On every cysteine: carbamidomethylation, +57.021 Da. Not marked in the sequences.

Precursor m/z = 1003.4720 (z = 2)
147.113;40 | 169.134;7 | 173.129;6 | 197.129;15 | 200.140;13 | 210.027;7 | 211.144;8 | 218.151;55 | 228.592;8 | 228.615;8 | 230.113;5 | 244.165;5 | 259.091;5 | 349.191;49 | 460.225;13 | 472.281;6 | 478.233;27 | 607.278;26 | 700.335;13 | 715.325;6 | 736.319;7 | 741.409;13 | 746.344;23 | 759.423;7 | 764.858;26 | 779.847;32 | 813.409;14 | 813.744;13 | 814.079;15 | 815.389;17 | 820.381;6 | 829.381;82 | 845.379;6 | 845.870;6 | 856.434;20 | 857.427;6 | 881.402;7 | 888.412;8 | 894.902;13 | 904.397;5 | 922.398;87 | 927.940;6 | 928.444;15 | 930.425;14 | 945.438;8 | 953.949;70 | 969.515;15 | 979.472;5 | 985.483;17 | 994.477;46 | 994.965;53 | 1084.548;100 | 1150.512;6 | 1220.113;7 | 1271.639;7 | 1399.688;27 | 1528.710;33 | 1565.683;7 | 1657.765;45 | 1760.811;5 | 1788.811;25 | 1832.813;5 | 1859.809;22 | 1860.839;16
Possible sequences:
- VPLMSGRDLDWEEEMAK	confident
Mods: none; Formula: C86H136N22O29S2; Intensity explained: 78%; Bonds covered: 13 of 16; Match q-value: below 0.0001; Taxon: Mus musculus; Measured neutral mass: 2004.929 Da; Stretches of unproven order: L3-M4, S5-R7
Labelled peaks: 147.11 -> y1; 169.13 -> a2; 197.13 -> b2; 200.14 -> y2-H2O; 211.14 -> int(PL); 218.15 -> y2; 259.09 -> int(EE); 349.19 -> y3; 460.23 -> y4-H2O; 478.23 -> y4; 607.28 -> y5; 700.34 -> b12^2; 736.32 -> y6; 741.41 -> b7; 764.86 -> b13^2; 820.38 -> b14-H2O^2; 829.38 -> b14^2; 856.43 -> b8; 894.90 -> b15^2; 904.40 -> y7-H2O; 922.40 -> y7; 930.43 -> b16^2; 945.44 -> y16-NH3^2; 953.95 -> y16^2; 969.52 -> b9; 994.48 -> precursor-H2O^2; 994.97 -> precursor-NH3^2; 1084.55 -> b10; 1150.51 -> y9; 1399.69 -> b12; 1528.71 -> b13; 1565.68 -> y13; 1657.77 -> b14; 1760.81 -> a15; 1788.81 -> b15; 1859.81 -> b16

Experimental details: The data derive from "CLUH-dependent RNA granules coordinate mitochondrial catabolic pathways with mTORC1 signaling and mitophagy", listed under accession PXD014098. The biological source of the sample is Mus musculus. Sample conditions: material: primary hepatocytes; genotype: liver-specific Cluh knockout. Digest: trypsin. Instrument: Q Exactive; fragmentation: HCD.